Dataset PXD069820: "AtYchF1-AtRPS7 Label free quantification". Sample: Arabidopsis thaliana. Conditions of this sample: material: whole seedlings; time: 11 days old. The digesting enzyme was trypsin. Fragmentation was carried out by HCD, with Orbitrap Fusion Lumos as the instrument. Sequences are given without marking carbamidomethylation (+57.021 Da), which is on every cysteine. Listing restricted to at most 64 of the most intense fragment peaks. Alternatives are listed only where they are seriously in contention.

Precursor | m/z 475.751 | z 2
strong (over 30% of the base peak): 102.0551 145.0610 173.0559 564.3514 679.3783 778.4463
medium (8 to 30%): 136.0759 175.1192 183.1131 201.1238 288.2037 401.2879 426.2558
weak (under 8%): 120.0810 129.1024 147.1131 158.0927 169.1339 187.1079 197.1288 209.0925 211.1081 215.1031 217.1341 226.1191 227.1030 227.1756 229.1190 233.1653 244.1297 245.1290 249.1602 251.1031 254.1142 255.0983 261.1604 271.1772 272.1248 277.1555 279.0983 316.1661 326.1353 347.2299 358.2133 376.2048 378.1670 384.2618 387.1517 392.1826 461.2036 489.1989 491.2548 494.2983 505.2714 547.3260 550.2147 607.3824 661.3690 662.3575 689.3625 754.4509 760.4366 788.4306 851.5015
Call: (+43.01)-EVDYLLR, probability 0.45 or (+43.01)-EVDYLIR, probability 0.45
Observed mass: 949.487 Da
Ions assigned for the first candidate: y1 at 175.1192, y2 at 288.2037, y3 at 401.2879, y4 at 564.3514, y5 at 679.3783, y6 at 778.4463, b1 at 173.0559, b2 at 272.1248, b3 at 387.1517, b4 at 550.2147, y1-17 at 158.0927, y2-17 at 271.1772, y3-17 at 384.2618, y4-17 at 547.3260, y5-18 at 661.3690, y5-17 at 662.3575, y6-18 at 760.4366, b2-18 at 254.1142, a1 at 145.0610, a2 at 244.1297, internal-VD-28 at 187.1079, internal-VD at 215.1031, internal-LL at 227.1756, internal-YL-28 at 249.1602, internal-DY-28 at 251.1031, internal-YL at 277.1555, internal-DY at 279.0983, internal-VDY at 378.1670, internal-DYL at 392.1826, E immonium at 102.0551, Y immonium at 136.0759